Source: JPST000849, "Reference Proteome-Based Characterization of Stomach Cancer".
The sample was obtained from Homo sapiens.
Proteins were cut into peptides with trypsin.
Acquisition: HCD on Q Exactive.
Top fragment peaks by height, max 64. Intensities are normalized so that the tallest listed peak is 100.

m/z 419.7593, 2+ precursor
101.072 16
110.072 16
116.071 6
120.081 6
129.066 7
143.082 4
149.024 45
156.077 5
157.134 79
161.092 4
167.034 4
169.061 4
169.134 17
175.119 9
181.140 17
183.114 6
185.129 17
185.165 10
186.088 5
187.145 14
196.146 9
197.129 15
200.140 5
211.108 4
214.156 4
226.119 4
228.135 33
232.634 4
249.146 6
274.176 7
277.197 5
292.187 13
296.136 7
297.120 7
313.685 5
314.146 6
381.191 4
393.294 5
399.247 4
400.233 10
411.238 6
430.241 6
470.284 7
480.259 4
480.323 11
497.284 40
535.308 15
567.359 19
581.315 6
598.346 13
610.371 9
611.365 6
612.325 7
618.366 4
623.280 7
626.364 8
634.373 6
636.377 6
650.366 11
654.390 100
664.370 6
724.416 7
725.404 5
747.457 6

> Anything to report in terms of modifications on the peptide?
Yes. The peptide carries the following: a heavy SILAC label on R8.

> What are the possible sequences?
ALSSSVIR[+6.0201]
Chance of being right: 0.99

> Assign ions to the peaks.
181.140 y1; 393.294 y3; 480.323 y4; 567.359 y5; 654.390 y6; 185.129 b2; 277.197 y2-17; 636.377 y6-18; 157.134 a2

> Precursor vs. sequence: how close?
Compared with the calculated m/z (419.7580), the error amounts to +3.0 ppm.

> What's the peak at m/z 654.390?
At m/z 654.390 the ion is y6, which denotes the last 6 residues (SSSVIR), charge 1+.